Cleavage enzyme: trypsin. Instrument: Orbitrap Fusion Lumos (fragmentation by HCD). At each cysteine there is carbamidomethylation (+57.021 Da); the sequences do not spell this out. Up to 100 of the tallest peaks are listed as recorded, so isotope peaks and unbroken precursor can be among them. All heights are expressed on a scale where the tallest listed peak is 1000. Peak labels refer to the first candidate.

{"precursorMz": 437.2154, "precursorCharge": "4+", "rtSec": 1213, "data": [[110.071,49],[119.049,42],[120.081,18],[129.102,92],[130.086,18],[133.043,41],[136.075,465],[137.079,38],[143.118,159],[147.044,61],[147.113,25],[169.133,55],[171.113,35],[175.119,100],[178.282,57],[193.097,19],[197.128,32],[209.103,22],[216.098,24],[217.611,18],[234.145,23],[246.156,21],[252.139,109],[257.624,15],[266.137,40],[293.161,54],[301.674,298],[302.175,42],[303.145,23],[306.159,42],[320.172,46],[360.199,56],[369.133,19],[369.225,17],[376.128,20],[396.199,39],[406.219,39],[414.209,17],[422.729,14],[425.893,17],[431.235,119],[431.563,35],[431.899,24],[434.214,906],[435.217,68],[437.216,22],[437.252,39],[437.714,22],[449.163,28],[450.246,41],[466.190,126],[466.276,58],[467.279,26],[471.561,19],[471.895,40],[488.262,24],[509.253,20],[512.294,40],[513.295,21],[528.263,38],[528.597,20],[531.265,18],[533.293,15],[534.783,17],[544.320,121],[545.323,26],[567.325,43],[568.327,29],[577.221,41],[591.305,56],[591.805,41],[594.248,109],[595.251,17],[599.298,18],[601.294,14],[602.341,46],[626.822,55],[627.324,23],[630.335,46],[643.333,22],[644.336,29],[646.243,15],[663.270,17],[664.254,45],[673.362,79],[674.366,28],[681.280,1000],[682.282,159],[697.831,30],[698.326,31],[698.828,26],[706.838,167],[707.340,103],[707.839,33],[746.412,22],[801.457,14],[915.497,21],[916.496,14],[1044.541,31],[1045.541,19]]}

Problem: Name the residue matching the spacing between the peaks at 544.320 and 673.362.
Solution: It works out to 129.042, which fits glutamate (E) (residue mass 129.043).

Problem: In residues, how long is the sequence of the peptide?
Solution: It contains 15 residues.

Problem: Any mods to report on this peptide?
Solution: No modifications to list.

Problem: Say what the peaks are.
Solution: 110.071 (immonium H), 133.043 (immonium C(cam)), 136.075 (immonium Y), 137.079 (immonium Y isotope), 175.119 (y1), 193.097 (a2), 246.156 (y2), 360.199 (y3), 369.133 (CAH internal), 414.209 (y4-NH3), 431.235 (y4), 437.216 (p++++), 471.561 (y12+++), 509.253 (y13+++), 528.263 (y14+++), 528.597 (y14+++ isotope), 544.320 (y5), 545.323 (y5 isotope), 591.305 (y10++), 591.805 (y10++ isotope), 626.822 (y11++), 627.324 (y11++ isotope), 673.362 (y6), 674.366 (y6 isotope), 697.831 (y12-H2O++), 698.326 (y12-NH3++), 698.828 (y12-NH3++ isotope), 706.838 (y12++), 707.340 (y12++ isotope), 707.839 (y12++ 2nd isotope), 801.457 (y7), 915.497 (y8), 916.496 (y8 isotope), 1044.541 (y9), 1045.541 (y9 isotope)

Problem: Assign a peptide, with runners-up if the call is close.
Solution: YGICAHENKELANAR [very high]

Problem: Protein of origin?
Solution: Palmitoyltransferase ZDHHC13 (ZDHHC13, Q8IUH4), residues 25 to 39.

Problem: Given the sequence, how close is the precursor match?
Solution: Computed m/z 437.2152, giving +0.6 ppm error.

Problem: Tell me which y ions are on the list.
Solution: y1, y2, y3, y4, y5, y6, y7, y8, y9, y10, y11, y12, y13 and y14.

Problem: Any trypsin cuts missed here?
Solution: 1 left uncut: after K9.